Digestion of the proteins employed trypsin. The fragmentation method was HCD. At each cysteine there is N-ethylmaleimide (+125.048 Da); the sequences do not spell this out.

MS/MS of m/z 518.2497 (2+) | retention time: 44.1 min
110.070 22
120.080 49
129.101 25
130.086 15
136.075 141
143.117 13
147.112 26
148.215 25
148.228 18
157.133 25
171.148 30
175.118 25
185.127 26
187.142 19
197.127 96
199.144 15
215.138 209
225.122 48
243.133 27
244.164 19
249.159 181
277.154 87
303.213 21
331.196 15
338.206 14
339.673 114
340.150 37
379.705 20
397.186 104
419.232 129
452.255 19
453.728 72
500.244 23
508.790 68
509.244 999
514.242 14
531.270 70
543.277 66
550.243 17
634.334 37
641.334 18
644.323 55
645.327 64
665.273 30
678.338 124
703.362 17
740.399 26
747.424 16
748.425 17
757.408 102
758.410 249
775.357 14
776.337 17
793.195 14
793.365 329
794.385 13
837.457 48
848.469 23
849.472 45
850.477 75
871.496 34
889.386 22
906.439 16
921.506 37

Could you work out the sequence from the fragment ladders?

The precursor m/z of 518.2497 at charge 2+ translates to a neutral mass of 1034.485 Da.

y series, reading in from the C-terminus, initial value water plus a proton (19.018):
y1 147.112: +128.094 = K
y2 303.213: +156.101 = R
y3 531.270: +228.057 = C(+125.05)
y4 678.338: +147.068 = F
y5 793.365: +115.027 = D
From the end of the y ladder to the whole peptide (MH+): 242.13 = possibly E + L/I, or K + N (order not shown)

The b series goes from the N-terminus, and its starting value is a proton (1.007):
b2 243.133: +242.126 = possibly E + L/I, or K + N (order not shown)
b? 889.386: +646.253 = unidentified residues
Spacing between the final b ion and MH+ minus water: 128.10 = K

Sequence with mass gaps: [242.126 Da]DFCRK.

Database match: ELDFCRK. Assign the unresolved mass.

EL weighs 242.127, for the gap of 242.126.
Total: 1034.486 Da calculated, 1034.485 Da from the precursor.

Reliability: near certain, 99%
Peak annotations:
m/z 147.112: y1
m/z 303.213: y2
m/z 531.270: y3
m/z 678.338: y4
m/z 339.673: y4++
m/z 793.365: y5
m/z 397.186: y5++
m/z 453.728: y6++
m/z 243.133: b2
m/z 889.386: b6
m/z 129.101: y1-H2O
m/z 130.086: y1-NH3
m/z 514.242: y3-NH3
m/z 775.357: y5-H2O
m/z 776.337: y5-NH3
m/z 225.122: b2-H2O
m/z 340.150: b3-H2O
m/z 215.138: a2
m/z 509.244: p-H2O++
m/z 120.080: imm(F)